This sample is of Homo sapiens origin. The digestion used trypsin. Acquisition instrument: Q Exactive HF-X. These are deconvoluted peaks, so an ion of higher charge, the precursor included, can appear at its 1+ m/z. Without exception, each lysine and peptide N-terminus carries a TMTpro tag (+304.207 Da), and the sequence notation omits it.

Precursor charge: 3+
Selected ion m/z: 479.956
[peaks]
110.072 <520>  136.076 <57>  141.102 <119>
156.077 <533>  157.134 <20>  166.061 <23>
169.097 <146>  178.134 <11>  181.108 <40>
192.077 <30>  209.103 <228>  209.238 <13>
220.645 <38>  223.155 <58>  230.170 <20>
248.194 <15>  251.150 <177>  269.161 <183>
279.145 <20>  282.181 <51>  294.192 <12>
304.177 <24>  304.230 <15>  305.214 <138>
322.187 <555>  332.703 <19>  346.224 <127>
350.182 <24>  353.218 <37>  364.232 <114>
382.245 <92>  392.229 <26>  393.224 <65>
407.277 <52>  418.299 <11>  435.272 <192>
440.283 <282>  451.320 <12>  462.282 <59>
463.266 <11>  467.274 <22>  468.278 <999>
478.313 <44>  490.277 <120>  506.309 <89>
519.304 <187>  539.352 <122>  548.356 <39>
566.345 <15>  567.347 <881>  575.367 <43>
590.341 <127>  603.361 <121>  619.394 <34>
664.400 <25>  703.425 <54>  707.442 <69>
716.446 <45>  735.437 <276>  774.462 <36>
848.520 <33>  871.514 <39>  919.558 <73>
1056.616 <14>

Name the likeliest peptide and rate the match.
YVPAIAHLIH
Confidence: secure, 99%

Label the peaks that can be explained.
468.278,b(1)
567.347,b(2)
322.187,int. IAH
156.077,y(1)
110.072,immonium H
440.283,a(1)
735.437,b(4)
209.103,int. AH
435.272,int. IAHL
519.304,y(4)
269.161,y(2)
251.150,y(2)-H2O
169.097,int. PA
305.214,intact tag
590.341,y(5)
539.352,a(2)
603.361,int. PAIAHL
490.277,int. PAIAH
141.102,int. PA-CO
364.232,y(3)-H2O
382.245,y(3)
919.558,b(6)
707.442,a(4)
393.224,int. AIAH
136.076,immonium Y
703.425,y(6)
282.181,int. PAI
181.108,int. AH-CO
871.514,y(8)
353.218,int. PAIA
774.462,y(7)
848.520,b(5)
664.400,b(3)
1056.616,b(7)

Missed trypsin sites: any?
No.

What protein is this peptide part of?
Probable serine carboxypeptidase CPVL (CPVL, Q9H3G5), residues 209 to 218.